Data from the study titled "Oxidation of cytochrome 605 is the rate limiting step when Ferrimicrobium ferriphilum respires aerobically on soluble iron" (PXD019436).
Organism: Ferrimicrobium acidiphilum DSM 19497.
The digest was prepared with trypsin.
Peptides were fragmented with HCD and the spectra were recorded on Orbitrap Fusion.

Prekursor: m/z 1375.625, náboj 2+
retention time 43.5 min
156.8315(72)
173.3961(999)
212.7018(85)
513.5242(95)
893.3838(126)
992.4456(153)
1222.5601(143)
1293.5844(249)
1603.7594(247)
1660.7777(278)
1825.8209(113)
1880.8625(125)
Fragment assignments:
* 893.3838 = y7
* 992.4456 = y8
* 1222.5601 = y10
* 1293.5844 = y11
* 1603.7594 = y15
* 1660.7777 = y16
* 1880.8625 = y18
Putative peptide: YEAITYEGYGPGGVAVMVEC[Carbamidomethyl]LSDNR, 0.90
Mods: carbamidomethylation on C20
Chemical formula: C119H180N30O41S2
Share of listed intensity explained: 49%
Cleavages seen: 7 of 24
Species: Ferrimicrobium acidiphilum